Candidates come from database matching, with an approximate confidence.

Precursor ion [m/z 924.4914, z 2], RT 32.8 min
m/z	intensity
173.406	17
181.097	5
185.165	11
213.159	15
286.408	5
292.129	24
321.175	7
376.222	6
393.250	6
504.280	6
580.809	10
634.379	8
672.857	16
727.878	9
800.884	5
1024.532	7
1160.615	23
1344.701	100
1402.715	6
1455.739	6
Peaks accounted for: 185.165 a2, 213.159 b2, 292.129 int. YQ, 321.175 y3, 376.222 b3, 504.280 b4, 580.809 y11^2+, 634.379 y6, 672.857 y13^2+, 727.878 y14-H2O^2+, 1160.615 y11, 1344.701 y13, 1455.739 y14-NH3
Candidate: VIYQPSPDNSISLISSK
Est. probability: 0.90
PTMs: none | Molecular formula: C82H134N20O28 | Mass error: +0.3 ppm | Observed mass: 1846.968 Da | Peptide ends: one end was not made by the enzyme | Order not shown by the fragments: V1-I2, P5-S6, P7-I11, S12-I14, S15-K17

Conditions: In terms of species, the sample is from Ferrimicrobium acidiphilum DSM 19497. Conditions of this sample: strain: DSM 19497; material: cells. For digestion, trypsin was used. MS2 spectra: HCD, acquired on Orbitrap Fusion.